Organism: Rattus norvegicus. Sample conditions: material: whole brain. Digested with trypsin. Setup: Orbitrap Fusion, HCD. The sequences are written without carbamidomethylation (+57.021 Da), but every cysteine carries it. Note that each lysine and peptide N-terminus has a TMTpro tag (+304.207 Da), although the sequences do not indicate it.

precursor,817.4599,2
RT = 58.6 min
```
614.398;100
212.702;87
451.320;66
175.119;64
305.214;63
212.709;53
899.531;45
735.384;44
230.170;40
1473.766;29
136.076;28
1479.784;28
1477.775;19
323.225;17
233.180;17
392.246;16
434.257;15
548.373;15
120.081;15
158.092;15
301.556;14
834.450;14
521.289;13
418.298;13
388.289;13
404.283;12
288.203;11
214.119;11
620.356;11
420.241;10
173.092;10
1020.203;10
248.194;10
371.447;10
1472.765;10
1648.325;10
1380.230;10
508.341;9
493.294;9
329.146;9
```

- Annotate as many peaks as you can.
  y1-NH3	158.092
y1	175.119
y2	288.203
tag ion	305.214
int(DNV)	329.146
b1	392.246
a2	493.294
b2	521.289
y5	614.398
b3	620.356
b4	735.384
b5	834.450
y8	899.531

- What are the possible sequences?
  SEVDVADNVLLR
Match confidence: very strong

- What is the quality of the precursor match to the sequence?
  Against the calculated m/z of 817.4576, the error is +2.8 ppm.